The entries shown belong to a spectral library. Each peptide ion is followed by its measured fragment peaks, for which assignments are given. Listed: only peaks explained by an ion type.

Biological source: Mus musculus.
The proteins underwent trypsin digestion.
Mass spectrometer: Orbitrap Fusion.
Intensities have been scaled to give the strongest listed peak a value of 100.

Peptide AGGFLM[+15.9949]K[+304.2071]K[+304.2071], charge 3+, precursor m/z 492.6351
120.081 100 immonium F
186.088 20 b3
262.119 13 internal-GGF
305.162 33 a4
305.215 28 whole tag
318.182 3 internal-GFL
333.157 8 b4
442.316 43 y2²⁺
451.322 55 y1
483.835 48 y3-CH4SO²⁺
515.834 19 y3²⁺
529.280 5 b6-CH4SO
540.377 20 y4-CH4SO²⁺
572.376 8 y4²⁺
Probability correct: 0.99